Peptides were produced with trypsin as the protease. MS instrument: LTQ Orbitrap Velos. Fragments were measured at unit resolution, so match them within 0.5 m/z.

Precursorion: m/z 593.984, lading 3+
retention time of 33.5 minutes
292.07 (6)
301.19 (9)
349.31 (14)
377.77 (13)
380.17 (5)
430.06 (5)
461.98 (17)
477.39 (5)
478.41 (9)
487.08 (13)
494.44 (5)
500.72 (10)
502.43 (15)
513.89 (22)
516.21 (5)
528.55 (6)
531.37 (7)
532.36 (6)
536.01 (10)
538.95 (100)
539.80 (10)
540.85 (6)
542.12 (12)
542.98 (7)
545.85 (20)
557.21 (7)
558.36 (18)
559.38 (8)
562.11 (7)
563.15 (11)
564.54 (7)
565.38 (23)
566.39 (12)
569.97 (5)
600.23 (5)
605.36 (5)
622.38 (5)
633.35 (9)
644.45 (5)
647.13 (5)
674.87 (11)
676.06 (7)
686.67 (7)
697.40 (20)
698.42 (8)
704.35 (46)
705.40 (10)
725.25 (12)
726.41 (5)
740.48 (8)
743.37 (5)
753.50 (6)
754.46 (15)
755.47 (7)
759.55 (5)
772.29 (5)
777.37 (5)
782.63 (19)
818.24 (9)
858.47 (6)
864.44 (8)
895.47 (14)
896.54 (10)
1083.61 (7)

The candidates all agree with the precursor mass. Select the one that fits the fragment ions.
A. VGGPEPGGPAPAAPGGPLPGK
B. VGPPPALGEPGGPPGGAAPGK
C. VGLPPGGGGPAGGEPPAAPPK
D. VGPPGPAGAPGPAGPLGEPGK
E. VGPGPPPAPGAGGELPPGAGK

D fits best. Per candidate, the matched b and y ions number 4 for A, 5 for B, 1 for C, 15 for D and 2 for E.

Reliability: 0.99
Annotation: 301.19 y3; 349.31 y7^2; 377.77 y8^2; 461.98 y10^2; 478.41 b12^2; 487.08 y5; 513.89 b13^2; 538.95 y12^2; 558.36 b7-H2O; 559.38 b7-H2O M+1; 565.38 y13-H2O^2; 600.23 y6; 633.35 b8; 697.40 y7; 698.42 y7 M+1; 704.35 b9; 705.40 b9 M+1; 740.48 b18^2; 754.46 y8; 755.47 y8 M+1; 858.47 b11; 1083.61 b14